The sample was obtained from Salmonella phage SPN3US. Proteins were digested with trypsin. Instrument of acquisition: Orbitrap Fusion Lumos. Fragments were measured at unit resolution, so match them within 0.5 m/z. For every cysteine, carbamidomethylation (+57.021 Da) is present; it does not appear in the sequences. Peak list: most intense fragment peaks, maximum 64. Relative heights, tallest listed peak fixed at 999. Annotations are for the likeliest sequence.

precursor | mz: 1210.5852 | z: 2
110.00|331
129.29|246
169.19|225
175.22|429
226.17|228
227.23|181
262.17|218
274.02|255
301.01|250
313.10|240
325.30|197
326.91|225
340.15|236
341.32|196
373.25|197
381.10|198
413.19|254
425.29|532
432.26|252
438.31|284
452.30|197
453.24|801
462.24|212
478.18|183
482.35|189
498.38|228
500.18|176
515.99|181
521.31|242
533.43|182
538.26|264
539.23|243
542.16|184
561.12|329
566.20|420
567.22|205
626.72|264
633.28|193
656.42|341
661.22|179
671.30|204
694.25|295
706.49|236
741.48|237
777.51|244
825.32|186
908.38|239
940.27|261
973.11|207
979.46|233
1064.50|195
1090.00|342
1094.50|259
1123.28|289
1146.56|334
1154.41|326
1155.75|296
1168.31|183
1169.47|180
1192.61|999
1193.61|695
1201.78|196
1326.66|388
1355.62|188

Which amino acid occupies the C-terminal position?
R, arginine.

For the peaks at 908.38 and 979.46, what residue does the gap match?
Observed difference: 71.08. Matching residue: alanine (A). Residue mass: 71.04.

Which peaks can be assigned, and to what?
mz,ion
175.22,y1
432.26,y4
561.12,y5
940.27,y8
1154.41,y10
1326.66,y12
453.24,b4
566.20,b5
694.25,b6
908.38,b8
979.46,b9
1094.50,b10
777.51,b7-H2O
538.26,a5
1201.78,p-H2O^2
110.00,immonium H
567.22,b5 iso1

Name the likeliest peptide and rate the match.
IMAHIQTIADGDLTHEIEAEGR
Probability correct: 90%

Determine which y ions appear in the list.
y1, y4, y5, y8, y10 and y12.

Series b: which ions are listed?
b4, b5, b6, b8, b9 and b10.

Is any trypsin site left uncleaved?
It has none.

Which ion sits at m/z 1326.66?
m/z 1326.66 is y12: the last 12 residues (GDLTHEIEAEGR), charge 1+.